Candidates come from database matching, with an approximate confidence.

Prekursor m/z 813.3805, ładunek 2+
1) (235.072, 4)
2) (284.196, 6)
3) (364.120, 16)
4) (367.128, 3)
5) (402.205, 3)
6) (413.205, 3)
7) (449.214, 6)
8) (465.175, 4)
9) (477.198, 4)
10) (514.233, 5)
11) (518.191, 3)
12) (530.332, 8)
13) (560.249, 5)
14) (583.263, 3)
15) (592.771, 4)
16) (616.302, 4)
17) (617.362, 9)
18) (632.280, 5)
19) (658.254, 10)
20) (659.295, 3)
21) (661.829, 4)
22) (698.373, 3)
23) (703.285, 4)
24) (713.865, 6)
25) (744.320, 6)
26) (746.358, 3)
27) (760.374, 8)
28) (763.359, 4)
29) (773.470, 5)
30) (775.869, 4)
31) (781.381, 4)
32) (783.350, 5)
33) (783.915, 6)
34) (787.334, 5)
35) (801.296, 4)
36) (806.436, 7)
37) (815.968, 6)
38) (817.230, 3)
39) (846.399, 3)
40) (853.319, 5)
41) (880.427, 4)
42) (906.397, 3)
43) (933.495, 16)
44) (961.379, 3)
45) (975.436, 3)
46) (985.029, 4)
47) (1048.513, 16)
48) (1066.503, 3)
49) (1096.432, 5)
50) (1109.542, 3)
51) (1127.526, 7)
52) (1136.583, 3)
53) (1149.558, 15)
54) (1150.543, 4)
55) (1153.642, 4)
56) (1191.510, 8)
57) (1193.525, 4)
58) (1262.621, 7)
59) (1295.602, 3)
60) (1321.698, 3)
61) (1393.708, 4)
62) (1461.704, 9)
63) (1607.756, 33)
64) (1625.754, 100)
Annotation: y4 at 530.332, y5 at 617.362, y8 at 933.495, y9 at 1048.513, y10 at 1149.558, y11 at 1262.621, b2 at 235.072, b3 at 364.120, b4 at 477.198, b7 at 853.319, b10 at 1096.432, y13-NH3 at 1461.704, b4-CH4SO at 413.205, b5-H2O at 560.249, b11-H2O at 1191.510, parent-CH4SO++ at 781.381, parent at 1625.754
Rank 1: M[+15.9949]SELTDC[+57.0215]GVSLLER
ID confidence: very high, 99%
Next best: nothing close
Mods: oxidation on M1 and carbamidomethylation on C7 | Formula: C65H112N18O26S2 | Theoretical neutral mass: 1624.7437 Da | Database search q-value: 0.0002 | Observed mass: 1624.746 Da | Residues the ladder does not order: M1-S2, G8-V9, L11-R14

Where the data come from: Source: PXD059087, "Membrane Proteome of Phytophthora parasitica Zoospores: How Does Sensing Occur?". Sample: Phytophthora nicotianae. Experimental condition: material: zoospore flagella membrane fraction; time: zoospore stage; medium: V8 liquid medium, then 2% water agar for 7 days, zoospores released in water; extract: membrane-enriched (Mem-PER), SDS-PAGE gel band in-gel tryptic digest. The protease used was trypsin. The experiment used timsTOF Pro as its mass spectrometer.